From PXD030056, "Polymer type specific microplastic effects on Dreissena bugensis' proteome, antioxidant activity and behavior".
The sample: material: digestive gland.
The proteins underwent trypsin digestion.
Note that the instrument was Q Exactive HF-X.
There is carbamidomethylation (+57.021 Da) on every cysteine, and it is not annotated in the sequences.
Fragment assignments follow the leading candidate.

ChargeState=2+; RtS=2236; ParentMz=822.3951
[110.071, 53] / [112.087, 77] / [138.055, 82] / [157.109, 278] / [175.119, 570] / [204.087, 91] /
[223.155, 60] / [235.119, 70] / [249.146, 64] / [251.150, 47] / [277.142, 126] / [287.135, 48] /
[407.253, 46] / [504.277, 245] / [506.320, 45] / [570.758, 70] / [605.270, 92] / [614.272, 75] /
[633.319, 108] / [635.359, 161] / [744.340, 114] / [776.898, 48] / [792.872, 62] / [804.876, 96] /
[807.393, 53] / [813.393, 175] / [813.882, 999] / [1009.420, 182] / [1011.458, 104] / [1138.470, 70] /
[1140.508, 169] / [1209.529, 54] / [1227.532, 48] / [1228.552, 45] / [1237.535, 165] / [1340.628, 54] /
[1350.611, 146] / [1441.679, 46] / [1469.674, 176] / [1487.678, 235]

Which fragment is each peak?
* 813.882 = precursor-NH3(2+)
* 175.119 = y1
* 157.109 = y1-H2O
* 504.277 = y4
* 1487.678 = y12
* 1009.420 = y8
* 1469.674 = b12
* 813.393 = precursor-H2O(2+)
* 1140.508 = b9
* 1237.535 = y10
* 635.359 = b5
* 1350.611 = y11
* 277.142 = b2-NH3
* 744.340 = y12(2+)
* 633.319 = y5
* 1011.458 = b8
* 605.270 = b10-H2O(2+)
* 112.087 = imm R-NH3
* 614.272 = b10(2+)
* 570.758 = b9(2+)
* 1138.470 = y9
* 223.155 = internal HI-CO
* 1340.628 = b11
* 1209.529 = b10-H2O
* 110.071 = imm H
* 1227.532 = b10
* 287.135 = y2-NH3
* 251.150 = internal HI
* 1441.679 = a12
* 407.253 = b3
* 506.320 = b4

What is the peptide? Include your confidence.
RHIVESCEESLER (99%)

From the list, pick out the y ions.
y1, y4, y5, y8, y9, y10, y11 and y12.

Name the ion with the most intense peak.
That's precursor-NH3(2+) at m/z 813.882, in other words the whole peptide after loss of ammonia.

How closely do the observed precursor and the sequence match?
Expected m/z 822.3939; deviation +1.4 ppm.

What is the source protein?
NADP-dependent oxidoreductase domain-containing protein (DPMN_009316, A0A9D4MWP2, Dreissena polymorpha), residues 105 to 117 (shared; other genes: 1).